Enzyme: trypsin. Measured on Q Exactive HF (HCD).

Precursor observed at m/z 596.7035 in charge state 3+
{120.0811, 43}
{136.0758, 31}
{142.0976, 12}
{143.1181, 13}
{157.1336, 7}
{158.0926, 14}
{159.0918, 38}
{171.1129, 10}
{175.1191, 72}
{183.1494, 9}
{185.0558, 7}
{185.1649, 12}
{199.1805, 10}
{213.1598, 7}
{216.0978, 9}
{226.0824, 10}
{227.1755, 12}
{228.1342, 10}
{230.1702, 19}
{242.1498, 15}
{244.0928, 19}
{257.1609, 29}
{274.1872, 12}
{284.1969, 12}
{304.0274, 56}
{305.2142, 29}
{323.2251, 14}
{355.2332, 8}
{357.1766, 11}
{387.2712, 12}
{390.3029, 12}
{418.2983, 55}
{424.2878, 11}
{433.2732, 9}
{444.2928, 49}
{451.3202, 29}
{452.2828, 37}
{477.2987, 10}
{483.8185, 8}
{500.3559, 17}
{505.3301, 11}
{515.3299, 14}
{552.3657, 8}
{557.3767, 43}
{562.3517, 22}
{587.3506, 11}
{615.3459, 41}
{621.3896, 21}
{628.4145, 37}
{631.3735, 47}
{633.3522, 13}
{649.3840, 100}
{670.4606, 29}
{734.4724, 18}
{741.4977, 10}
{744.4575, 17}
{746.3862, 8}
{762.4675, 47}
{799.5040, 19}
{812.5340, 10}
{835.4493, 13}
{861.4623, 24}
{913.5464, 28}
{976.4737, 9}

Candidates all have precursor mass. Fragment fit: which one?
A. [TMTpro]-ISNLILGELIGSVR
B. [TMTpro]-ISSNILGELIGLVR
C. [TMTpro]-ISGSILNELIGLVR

Candidate C, [TMTpro]-ISGSILNELIGLVR.

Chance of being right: 0.99
Assigned peaks:
internal-IG-CO 143.12
y_1-NH3 158.09
internal-IG 171.11
y_1 175.12
internal-LV-CO 185.16
internal-IL-CO 199.18
internal-LV 213.16
internal-NE-CO 216.10
internal-NE-H2O 226.08
internal-IL 227.18
internal-LN 228.13
internal-NE 244.09
y_2-NH3 257.16
y_2 274.19
internal-LIG 284.20
cleaved tag 305.21
internal-LNE 357.18
y_3 387.27
a_1 390.30
b_1 418.30
y_4 444.29
b_2 505.33
y_5 557.38
b_3 562.35
a_4 621.39
b_4-H2O 631.37
b_4 649.38
y_6 670.46
a_5 734.47
b_5-H2O 744.46
b_5 762.47
y_7 799.50
y_8 913.55